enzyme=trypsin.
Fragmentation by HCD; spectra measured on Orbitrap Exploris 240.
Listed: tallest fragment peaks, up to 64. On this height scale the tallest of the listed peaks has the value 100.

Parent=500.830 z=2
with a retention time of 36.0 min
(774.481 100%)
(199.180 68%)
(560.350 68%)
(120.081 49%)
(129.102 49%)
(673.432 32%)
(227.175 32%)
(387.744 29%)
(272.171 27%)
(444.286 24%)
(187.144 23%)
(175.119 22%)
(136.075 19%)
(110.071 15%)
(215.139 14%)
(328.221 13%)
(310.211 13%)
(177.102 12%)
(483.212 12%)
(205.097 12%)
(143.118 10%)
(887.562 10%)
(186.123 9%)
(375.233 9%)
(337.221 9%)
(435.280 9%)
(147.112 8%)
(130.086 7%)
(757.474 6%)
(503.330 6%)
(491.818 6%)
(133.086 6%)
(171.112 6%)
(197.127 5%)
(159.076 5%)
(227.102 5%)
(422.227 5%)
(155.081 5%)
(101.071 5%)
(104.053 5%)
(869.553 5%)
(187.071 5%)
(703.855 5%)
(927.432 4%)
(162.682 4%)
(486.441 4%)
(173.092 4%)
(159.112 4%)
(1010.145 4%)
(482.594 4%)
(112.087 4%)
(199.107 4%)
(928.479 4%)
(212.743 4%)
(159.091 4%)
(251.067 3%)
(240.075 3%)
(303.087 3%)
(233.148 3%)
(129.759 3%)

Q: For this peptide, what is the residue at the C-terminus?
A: Arginine [R].

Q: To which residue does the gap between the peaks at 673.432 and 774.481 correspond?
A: The match is threonine (T): gap 101.049, residue mass 101.048.

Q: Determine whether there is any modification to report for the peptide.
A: Nope.

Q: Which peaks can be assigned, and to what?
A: 175.119 = y1 +R, 375.233 = y3 +LS, 503.330 = y4 +K, 560.350 = y5 +G, 673.432 = y6 +L, 337.221 = y6^2, 774.481 = y7 +T, 387.744 = y7^2, 887.562 = y8 +L, 444.286 = y8^2, 227.175 = b2 +IL, 328.221 = b3 +T, 869.553 = y8-H2O, 435.280 = y8-H2O^2, 310.211 = b3-H2O, 199.180 = a2, 491.818 = precursor-H2O^2, 143.118 = internal LG-CO, 171.112 = internal LG, 186.123 = internal GK, 187.144 = internal LT-CO, 197.127 = internal LT-H2O, 215.139 = internal LT, 112.087 = imm(R-NH3)

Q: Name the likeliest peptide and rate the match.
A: ILTLGKLSR (very high, 99%)

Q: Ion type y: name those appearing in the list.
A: y1, y3, y4, y5, y6, y7 and y8.

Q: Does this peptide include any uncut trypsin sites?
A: Missed cleavage count: 1; located after K6.

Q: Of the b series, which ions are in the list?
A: b2 and b3.